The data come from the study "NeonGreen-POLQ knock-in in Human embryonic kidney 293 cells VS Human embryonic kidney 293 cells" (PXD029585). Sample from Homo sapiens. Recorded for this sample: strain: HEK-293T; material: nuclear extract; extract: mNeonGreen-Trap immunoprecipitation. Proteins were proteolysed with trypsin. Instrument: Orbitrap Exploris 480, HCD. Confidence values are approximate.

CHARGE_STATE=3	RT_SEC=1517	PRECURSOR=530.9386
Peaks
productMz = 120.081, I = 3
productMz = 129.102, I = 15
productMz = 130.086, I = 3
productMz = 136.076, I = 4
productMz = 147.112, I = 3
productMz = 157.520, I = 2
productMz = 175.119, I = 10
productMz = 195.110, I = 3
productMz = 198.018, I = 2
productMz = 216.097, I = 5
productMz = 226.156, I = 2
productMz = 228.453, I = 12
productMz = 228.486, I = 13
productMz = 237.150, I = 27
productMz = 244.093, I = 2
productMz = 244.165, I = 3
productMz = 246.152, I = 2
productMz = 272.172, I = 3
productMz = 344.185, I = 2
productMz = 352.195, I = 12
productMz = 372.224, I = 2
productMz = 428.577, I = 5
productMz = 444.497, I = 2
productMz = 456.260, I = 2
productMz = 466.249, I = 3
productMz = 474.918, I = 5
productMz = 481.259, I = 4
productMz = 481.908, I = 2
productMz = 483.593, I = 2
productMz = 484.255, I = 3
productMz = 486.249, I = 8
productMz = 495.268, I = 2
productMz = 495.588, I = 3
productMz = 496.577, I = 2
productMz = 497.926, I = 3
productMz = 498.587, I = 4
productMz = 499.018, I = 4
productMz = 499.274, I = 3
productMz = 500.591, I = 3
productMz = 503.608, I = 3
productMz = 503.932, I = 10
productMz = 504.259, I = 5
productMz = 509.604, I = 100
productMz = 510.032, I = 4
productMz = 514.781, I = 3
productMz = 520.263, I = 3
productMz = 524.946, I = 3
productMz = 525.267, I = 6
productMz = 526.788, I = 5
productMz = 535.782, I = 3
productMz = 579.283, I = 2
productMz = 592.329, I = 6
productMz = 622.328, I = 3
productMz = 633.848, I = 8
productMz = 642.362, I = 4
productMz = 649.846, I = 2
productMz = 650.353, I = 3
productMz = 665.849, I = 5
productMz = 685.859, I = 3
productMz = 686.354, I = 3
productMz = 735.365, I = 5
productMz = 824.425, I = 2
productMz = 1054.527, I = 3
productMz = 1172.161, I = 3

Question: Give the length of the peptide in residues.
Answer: Its length is 13 residues.

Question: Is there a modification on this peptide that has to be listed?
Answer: Yes. Modification(s): oxidation on M3.

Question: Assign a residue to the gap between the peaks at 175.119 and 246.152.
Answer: The spacing comes out at 71.033. That corresponds to alanine (A), residue mass 71.037.

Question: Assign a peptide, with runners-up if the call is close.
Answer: NEM[+15.9949]LRVETEARAR [0.99]

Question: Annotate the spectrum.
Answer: parent-64^3 = 509.604, y4^2 = 237.150, y6^2 = 352.195, y1 = 175.119, y10-17^2 = 592.329, parent-17^3 = 525.267, y11-17^2 = 665.849, a2 = 216.097, y6-17 = 686.354, y8^2 = 466.249, y9-17^2 = 535.782, b7-64 = 824.425, y4-17 = 456.260, b2 = 244.093, y2 = 246.152

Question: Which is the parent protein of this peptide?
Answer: ATPase family AAA domain-containing protein 3B (ATAD3B, Q5T9A4), residues 184 to 196.